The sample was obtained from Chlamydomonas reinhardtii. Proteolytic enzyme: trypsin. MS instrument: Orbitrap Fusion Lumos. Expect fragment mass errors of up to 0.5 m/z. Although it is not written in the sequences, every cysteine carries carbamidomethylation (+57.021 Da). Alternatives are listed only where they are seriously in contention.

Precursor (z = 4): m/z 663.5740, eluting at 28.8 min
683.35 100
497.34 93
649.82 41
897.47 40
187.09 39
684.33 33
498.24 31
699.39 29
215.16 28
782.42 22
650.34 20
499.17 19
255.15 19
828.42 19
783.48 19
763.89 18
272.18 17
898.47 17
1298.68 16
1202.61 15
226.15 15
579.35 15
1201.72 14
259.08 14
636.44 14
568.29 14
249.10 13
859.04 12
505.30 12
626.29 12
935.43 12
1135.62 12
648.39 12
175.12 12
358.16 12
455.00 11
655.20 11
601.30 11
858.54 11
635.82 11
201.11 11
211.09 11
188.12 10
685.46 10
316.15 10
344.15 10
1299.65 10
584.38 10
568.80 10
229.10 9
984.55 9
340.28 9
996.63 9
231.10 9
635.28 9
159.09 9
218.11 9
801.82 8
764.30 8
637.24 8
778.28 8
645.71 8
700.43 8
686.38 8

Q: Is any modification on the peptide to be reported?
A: No, none.

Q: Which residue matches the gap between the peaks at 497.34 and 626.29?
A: Spacing 128.95 -> glutamate (E), residue mass 129.04.

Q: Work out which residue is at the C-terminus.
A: R, arginine.

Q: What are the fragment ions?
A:
  175.12 y1
  272.18 y2
  497.34 y4
  626.29 y5
  683.35 y6
  782.42 y7
  897.47 y8
  996.63 y9
  859.04 y15++
  1135.62 b10
  568.29 b10++
  1298.68 b11
  649.82 b11++
  699.39 b12++
  763.89 b13++
  828.42 b14++
  255.15 y2-NH3
  505.30 b4-H2O
  358.16 a3
  935.43 b8 or b16++
  159.09 immonium W
  498.24 y4 isotope
  684.33 y6 isotope
  898.47 y8 isotope
  1299.65 b11 isotope

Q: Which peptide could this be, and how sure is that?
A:
1. AWKHPDAESLYVEEVDVGEPQPR: 0.99

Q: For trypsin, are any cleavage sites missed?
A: The number of missed sites is 1: after K3.

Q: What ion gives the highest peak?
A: m/z 683.35 is due to y6, that is, the last 6 residues (GEPQPR), charge 1+.